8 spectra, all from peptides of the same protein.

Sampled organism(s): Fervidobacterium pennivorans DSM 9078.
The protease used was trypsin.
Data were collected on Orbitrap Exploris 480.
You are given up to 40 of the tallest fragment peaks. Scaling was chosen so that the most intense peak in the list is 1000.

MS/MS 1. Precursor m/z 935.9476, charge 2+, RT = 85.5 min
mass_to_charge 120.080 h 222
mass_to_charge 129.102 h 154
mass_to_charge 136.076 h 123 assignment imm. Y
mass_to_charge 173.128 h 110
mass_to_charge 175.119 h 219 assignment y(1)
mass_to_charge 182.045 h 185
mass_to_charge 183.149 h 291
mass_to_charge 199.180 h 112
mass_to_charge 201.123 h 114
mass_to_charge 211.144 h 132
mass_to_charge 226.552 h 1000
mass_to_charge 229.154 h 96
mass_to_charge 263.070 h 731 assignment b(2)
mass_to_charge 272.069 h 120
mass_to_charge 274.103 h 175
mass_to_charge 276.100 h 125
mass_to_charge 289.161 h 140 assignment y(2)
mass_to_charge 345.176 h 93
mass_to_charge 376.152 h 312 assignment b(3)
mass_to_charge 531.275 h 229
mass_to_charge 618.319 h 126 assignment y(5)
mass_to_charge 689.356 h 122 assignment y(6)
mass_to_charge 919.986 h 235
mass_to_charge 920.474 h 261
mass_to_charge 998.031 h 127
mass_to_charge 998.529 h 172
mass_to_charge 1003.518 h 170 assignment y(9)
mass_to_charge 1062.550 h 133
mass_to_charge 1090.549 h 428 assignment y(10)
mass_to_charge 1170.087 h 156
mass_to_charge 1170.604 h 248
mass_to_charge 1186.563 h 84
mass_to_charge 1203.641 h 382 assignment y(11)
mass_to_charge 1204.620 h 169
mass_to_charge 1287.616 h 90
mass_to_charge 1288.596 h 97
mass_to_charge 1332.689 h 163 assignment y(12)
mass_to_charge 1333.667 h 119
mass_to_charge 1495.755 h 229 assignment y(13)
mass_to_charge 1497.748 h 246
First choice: DM(ox)IYELSSNLASLENR
P(correct): 0.99

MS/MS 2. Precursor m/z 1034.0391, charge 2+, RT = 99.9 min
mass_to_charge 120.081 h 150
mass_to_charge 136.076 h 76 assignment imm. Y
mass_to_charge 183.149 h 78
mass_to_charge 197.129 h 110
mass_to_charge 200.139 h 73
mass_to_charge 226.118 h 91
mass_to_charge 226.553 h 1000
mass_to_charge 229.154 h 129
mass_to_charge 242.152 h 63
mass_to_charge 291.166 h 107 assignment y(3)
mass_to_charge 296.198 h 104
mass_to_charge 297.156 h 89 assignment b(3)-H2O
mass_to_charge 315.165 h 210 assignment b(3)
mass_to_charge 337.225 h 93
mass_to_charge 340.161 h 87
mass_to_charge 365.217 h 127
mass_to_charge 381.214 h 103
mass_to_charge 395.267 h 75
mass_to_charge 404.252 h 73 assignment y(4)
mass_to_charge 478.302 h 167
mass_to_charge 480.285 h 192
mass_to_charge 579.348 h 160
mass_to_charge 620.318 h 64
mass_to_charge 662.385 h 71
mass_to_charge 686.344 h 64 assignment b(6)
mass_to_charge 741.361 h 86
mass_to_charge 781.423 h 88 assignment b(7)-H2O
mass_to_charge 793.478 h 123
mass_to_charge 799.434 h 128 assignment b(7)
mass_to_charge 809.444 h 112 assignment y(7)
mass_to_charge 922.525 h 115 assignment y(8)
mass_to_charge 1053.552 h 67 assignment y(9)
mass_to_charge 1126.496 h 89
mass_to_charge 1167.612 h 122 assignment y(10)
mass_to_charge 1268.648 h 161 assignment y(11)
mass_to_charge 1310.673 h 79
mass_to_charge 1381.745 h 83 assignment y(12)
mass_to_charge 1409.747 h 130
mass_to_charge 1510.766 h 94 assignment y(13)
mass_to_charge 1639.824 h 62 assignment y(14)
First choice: LSNLEEITNMLYELIGSK
P(correct): 0.99

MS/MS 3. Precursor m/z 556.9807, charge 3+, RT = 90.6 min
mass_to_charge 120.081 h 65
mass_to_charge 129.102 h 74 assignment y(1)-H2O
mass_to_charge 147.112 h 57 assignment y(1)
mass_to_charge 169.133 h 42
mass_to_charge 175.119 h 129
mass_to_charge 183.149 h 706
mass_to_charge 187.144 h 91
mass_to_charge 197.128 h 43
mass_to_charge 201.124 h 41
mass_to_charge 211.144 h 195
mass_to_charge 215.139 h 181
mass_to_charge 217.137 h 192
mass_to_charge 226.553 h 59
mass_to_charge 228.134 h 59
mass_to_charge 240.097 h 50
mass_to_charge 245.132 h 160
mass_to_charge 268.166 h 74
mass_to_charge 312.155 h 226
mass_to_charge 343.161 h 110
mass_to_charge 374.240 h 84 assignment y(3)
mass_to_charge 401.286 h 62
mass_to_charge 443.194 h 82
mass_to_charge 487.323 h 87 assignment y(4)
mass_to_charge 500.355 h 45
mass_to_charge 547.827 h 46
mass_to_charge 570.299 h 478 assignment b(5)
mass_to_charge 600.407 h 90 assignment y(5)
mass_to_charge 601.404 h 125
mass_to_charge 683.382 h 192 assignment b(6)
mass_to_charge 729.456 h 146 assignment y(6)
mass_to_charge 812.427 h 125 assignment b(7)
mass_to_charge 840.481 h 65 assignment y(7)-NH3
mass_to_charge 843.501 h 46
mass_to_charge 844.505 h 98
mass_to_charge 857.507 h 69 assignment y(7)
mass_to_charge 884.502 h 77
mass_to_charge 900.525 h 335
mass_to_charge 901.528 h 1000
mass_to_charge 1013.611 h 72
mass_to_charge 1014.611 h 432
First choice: NRLADIEQELLNLK
P(correct): 0.99

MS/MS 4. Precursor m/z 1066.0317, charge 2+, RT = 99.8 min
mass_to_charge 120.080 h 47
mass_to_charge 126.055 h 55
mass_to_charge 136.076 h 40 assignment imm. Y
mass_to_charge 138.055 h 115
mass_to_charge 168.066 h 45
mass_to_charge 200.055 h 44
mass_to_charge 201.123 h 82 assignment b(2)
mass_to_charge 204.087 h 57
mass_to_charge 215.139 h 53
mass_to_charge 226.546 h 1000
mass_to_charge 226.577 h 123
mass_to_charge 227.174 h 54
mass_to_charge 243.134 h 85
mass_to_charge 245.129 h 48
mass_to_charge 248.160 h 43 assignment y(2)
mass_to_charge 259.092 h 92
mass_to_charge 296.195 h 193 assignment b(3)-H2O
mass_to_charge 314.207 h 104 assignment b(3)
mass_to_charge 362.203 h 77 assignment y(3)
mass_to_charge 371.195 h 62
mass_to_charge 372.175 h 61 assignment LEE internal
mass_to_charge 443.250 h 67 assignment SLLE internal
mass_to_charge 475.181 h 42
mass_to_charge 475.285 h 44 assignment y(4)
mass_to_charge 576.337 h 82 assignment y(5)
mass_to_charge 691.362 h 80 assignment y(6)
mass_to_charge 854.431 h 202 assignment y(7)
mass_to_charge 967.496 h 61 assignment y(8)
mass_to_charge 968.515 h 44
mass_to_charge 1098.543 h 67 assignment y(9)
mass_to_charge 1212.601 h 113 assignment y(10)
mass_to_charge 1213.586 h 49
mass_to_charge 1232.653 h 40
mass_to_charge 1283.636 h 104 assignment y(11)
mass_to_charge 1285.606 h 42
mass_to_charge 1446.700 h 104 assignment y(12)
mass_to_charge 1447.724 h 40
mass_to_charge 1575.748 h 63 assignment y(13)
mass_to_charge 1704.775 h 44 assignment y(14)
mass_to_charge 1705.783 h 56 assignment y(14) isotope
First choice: ISLLEEYANMIYDTLNTK
P(correct): 0.99

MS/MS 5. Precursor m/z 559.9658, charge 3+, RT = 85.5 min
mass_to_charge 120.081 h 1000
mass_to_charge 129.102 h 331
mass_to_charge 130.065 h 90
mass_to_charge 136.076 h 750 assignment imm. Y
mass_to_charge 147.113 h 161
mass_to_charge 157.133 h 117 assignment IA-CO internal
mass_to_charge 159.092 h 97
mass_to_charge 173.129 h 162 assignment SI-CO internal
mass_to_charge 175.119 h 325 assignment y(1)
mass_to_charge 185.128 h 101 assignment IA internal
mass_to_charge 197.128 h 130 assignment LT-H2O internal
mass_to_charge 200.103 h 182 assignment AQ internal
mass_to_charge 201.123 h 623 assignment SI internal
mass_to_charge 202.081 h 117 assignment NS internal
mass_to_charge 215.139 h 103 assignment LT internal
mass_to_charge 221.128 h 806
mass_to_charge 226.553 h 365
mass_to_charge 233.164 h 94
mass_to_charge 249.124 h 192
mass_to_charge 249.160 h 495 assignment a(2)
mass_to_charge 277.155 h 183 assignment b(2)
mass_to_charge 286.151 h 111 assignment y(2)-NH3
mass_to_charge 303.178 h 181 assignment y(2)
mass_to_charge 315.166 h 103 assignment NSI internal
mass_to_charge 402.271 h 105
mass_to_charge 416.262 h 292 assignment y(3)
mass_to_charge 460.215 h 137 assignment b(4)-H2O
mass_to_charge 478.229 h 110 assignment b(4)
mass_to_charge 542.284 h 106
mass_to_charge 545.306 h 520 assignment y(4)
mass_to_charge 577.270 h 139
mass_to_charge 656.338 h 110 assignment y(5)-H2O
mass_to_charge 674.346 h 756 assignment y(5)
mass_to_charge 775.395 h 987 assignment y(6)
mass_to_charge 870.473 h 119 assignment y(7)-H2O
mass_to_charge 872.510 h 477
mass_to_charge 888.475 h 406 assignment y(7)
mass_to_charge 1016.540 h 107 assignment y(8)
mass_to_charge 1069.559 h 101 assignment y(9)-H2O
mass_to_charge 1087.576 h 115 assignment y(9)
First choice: LYNSIAQLTEELQR
P(correct): 0.99

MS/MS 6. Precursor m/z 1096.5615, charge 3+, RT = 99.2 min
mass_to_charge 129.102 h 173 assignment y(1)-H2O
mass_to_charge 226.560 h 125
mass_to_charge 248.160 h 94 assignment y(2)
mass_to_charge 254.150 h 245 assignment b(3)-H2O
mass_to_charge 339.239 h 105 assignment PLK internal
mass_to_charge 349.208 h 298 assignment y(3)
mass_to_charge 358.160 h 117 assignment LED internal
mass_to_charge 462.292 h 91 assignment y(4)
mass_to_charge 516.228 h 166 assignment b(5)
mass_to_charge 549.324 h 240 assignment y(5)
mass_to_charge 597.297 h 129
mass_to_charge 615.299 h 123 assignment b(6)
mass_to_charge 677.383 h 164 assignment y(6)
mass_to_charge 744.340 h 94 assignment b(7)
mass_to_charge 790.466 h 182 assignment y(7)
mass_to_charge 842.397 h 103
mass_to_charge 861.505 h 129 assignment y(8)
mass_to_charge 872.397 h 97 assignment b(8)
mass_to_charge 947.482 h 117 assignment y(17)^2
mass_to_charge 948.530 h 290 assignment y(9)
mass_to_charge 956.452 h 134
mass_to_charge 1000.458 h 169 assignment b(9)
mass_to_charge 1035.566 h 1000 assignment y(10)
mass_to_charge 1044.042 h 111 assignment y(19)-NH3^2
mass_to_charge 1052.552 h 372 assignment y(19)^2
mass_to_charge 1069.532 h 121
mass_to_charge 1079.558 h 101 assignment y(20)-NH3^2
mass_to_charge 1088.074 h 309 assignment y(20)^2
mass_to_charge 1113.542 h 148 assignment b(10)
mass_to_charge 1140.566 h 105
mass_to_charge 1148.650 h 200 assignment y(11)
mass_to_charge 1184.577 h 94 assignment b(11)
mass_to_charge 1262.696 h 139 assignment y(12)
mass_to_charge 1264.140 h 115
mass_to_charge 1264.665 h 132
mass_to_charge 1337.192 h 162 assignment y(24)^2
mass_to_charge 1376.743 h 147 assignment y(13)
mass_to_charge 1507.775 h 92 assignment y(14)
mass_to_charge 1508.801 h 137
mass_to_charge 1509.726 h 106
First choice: ASLEDVEQQIAPLKEEMNNISSALQSITTK
P(correct): 0.99

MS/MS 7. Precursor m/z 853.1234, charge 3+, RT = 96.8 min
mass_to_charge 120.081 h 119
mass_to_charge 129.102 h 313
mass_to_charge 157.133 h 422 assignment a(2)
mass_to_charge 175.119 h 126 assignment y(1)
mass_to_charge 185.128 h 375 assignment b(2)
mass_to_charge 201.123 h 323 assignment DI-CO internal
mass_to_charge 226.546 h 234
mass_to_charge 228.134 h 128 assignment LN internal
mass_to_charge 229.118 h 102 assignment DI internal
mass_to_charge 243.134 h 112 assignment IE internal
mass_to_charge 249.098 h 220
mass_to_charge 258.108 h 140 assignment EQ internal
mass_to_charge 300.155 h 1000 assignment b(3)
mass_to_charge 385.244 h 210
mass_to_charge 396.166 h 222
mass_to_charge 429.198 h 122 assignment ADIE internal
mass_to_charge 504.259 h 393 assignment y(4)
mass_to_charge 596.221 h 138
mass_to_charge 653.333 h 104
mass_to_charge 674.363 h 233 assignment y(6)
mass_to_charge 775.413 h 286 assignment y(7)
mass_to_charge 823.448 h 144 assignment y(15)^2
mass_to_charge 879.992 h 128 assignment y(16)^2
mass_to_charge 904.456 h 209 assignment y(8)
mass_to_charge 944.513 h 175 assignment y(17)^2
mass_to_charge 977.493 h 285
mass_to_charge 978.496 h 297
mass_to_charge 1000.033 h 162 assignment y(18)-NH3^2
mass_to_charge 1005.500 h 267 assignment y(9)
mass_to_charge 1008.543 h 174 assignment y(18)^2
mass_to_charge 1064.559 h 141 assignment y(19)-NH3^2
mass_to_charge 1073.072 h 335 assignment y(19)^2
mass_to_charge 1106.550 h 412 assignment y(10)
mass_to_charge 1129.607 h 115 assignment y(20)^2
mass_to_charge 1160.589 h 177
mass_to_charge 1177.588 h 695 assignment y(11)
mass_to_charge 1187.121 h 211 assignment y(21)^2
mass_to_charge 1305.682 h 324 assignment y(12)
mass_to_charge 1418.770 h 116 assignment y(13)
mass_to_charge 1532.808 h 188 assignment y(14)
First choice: LADIEQELLNLKATTETGLPTMR
P(correct): 0.99

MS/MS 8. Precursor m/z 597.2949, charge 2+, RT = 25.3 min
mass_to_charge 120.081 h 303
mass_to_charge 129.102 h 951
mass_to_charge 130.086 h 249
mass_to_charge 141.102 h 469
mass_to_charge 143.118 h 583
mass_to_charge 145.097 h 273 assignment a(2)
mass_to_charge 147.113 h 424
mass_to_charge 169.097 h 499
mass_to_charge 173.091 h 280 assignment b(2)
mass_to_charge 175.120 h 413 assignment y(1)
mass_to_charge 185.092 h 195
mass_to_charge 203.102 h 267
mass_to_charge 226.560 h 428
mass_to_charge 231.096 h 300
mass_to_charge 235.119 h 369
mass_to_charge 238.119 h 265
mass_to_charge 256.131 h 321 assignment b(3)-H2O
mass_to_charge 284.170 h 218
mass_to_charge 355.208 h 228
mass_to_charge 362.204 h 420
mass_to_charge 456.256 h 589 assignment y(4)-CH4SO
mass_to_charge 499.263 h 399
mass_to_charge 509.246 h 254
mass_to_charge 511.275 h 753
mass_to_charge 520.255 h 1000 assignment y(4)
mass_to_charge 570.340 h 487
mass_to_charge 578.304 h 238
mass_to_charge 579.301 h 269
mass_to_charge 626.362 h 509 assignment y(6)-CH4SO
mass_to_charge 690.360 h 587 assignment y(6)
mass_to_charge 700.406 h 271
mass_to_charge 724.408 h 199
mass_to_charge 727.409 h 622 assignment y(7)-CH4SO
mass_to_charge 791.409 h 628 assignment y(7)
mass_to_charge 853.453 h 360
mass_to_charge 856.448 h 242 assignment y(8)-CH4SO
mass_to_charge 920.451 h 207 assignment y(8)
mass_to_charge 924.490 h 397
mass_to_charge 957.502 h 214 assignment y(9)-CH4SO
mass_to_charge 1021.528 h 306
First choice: ATTETGLPTM(ox)R
P(correct): 0.99

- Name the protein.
  Uncharacterized protein (Ferpe_1377, H9UD60).

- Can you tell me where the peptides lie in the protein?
  LSNLEEITNMLYELIGSK (65-82), NRLADIEQELLNLK (97-110), LADIEQELLNLKATTETGLPTMR (99-121), ATTETGLPTMR (111-121), DMIYELSSNLASLENR (122-137), ISLLEEYANMIYDTLNTK (266-283), ASLEDVEQQIAPLKEEMNNISSALQSITTK (284-313), LYNSIAQLTEELQR (324-337).

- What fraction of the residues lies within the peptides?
  That is 121 of 358 residues, so 34%.